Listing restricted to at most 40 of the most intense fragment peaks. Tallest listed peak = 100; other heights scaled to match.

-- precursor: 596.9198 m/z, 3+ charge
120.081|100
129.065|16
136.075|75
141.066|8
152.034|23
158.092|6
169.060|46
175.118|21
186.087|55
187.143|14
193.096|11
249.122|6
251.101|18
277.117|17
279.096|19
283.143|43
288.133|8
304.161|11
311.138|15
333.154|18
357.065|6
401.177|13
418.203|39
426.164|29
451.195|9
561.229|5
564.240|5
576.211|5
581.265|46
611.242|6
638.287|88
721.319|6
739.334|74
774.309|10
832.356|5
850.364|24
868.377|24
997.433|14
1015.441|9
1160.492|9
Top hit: GQFYDYFETGYNER
Estimated probability: 99%
Modified residues: none
Elemental formula: C82H105N19O27
Calculated mass: 1787.7427 Da
Precursor error: -2.9 ppm
Intensity explained: 84%
Backbone bonds with an ion: 11 of 13
Protein match: SERTA domain-containing protein 4 (SERTAD4, Q9NUC0)
Species: Homo sapiens
Precursor neutral mass: 1787.738 Da
Residues whose order the peaks leave open: G1-Q2, Y4-D5
Ions assigned:
- 175.12: y1 +R
- 304.16: y2 +E
- 418.20: y3 +N
- 581.27: y4 +Y
- 638.29: y5 +G
- 739.33: y6 +T
- 868.38: y7 +E
- 1015.44: y8 +F
- 186.09: b2 +GQ
- 333.15: b3 +F
- 611.24: b5 +YD
- 774.31: b6 +Y
- 401.18: y3-NH3
- 564.24: y4-NH3
- 311.14: y5-NH3²⁺
- 721.32: y6-H2O
- 850.36: y7-H2O
- 997.43: y8-H2O
- 1160.49: y9-H2O
- 169.06: b2-NH3
- 158.09: a2
- 249.12: int(FE-CO)
- 251.10: int(YD-CO)
- 277.12: int(FE)
- 279.10: int(YD)
- 426.16: int(FYD)
- 120.08: Imm-F
- 136.08: Imm-Y

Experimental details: Organism of origin: Homo sapiens. The proteins were cleaved with trypsin. Fragmentation by HCD.